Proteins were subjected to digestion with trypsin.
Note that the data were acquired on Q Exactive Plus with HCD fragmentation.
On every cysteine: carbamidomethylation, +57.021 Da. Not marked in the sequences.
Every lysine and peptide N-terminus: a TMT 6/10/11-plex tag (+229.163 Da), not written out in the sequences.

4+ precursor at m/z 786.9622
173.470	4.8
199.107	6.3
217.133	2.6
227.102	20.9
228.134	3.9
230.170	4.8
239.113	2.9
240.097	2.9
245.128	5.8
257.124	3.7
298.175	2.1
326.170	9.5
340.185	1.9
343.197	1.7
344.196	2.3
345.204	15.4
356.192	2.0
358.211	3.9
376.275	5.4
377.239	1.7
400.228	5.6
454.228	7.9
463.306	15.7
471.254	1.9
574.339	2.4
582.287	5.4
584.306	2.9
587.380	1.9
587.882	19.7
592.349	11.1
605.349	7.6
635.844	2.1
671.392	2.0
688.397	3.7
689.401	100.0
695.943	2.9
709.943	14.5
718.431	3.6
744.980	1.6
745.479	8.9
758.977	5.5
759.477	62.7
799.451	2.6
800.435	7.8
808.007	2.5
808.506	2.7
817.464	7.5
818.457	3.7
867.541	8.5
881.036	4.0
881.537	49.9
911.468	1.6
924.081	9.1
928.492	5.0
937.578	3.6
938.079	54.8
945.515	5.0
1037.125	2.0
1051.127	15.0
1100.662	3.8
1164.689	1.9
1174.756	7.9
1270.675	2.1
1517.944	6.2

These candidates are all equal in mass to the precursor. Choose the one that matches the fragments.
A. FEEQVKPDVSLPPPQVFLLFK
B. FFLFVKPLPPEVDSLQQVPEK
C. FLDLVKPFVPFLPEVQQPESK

Chosen: C (FLDLVKPFVPFLPEVQQPESK). b and y ion matches: 3 for A, 3 for B and 23 for C.

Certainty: confident, 99%
Fragment ions: internal PE-CO (199.11); internal PF-CO (217.13); internal PE (227.10); internal VQ (228.13); cleaved tag (230.17); internal PF (245.13); internal QQ (257.12); internal PEV (326.17); internal LPE (340.19); internal PFV (344.20); y4++ (345.20); internal VQQ (356.19); internal PFL (358.21); y1+ (376.28); b1+ (377.24); y5-H2O++ (400.23); internal PEVQ (454.23); y2+ (463.31); y3-H2O+ (574.34); internal PEVQQ (582.29); internal PFLPE (584.31); b6++ (587.88); y3+ (592.35); b3+ (605.35); y9++ (635.84); y4-H2O+ (671.39); y4+ (689.40); b8++ (709.94); b4+ (718.43); b9++ (759.48); y5-H2O+ (799.45); y5-NH3+ (800.44); b10++ (808.01); b10++ isotope (808.51); y5+ (817.46); b11++ (881.54); y6-NH3+ (928.49); b12++ (938.08); y6+ (945.52); b14++ (1051.13); b15++ (1100.66); b16++ (1164.69); b6+ (1174.76); y9+ (1270.68); b9+ (1517.94)